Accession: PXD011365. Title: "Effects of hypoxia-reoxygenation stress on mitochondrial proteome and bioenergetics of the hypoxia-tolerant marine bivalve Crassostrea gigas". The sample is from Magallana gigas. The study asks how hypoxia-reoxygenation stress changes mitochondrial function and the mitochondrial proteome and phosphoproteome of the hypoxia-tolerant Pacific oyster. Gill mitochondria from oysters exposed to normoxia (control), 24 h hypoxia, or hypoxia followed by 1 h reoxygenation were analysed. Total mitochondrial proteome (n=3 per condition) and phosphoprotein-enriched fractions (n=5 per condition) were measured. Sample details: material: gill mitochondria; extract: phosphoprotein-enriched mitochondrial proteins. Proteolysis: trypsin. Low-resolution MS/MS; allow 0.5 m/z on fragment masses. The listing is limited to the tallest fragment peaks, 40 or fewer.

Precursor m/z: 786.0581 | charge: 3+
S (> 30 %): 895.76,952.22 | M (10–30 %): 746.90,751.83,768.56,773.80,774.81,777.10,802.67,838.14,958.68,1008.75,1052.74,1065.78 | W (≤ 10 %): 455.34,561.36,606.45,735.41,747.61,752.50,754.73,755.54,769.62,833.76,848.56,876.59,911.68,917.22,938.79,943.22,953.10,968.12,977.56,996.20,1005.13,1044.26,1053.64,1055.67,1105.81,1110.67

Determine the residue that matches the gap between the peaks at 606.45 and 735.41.
Subtraction gives 128.96, which matches the residue mass of glutamate (E) (129.04).

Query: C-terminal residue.
Lysine (K)

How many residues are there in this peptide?
Length: 20 residues.

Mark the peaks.
606.45 (y5) | 735.41 (y6) | 848.56 (y7) | 977.56 (y8) | 938.79 (y16++) | 996.20 (y17++) | 1052.74 (y18++) | 561.36 (b10++) | 911.68 (b16++) | 968.12 (b17++) | 1105.81 (b19++) | 802.67 (b14-H2O++)

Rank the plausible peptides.
HDLDGNKLLDEEEIEALFQK - 0.99